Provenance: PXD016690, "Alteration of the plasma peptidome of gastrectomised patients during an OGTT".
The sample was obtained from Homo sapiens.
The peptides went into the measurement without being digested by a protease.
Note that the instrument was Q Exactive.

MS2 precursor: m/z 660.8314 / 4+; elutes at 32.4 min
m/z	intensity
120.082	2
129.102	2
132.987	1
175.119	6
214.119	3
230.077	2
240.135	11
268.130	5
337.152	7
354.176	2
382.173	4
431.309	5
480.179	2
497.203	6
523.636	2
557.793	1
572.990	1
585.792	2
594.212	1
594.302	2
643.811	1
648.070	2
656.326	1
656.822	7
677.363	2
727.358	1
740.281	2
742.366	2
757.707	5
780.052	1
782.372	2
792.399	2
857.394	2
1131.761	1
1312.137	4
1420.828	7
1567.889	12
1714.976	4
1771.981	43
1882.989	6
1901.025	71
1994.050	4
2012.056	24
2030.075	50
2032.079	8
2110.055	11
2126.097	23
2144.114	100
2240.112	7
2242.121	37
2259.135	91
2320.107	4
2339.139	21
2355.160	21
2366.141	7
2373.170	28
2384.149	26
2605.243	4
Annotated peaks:
mz,ion
175.119,y(1) +R
431.309,y(3) +KK
1420.828,y(12)
1567.889,y(13) +F
1714.976,y(14) +F
1771.981,y(15) +G
1901.025,y(16) +E
2030.075,y(17) +E
677.363,y(17)^3
2144.114,y(18) +N
2259.135,y(19) +D
2373.170,y(20) +N
268.130,b(3) +(pyro)-QGV
382.173,b(4) +N
497.203,b(5) +D
740.281,b(7) +NE
2012.056,y(17)-H2O
2126.097,y(18)-H2O
2242.121,y(19)-NH3
2355.160,y(20)-H2O
480.179,b(5)-NH3
594.212,b(6)-NH3
2320.107,b(21)-H2O
240.135,a(3)
354.176,a(4)
656.326,p-H2O^4
214.119,int VN
230.077,int ND
120.082,imm. F
Rank 1: (pyro)-QGVNDNEEGFFSARGHRPLDKKR (confident, 99%)
Modifications: cyclisation to pyroglutamate on the N-terminus
Precursor error: +0.5 ppm
Intensity explained: 80%
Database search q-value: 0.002
Protein match: Fibrinogen beta chain (FGB, P02675)
Residues: 31-53
Neutral mass: 2639.296 Da
Order not shown by the fragments: Q1-V3, S12-D20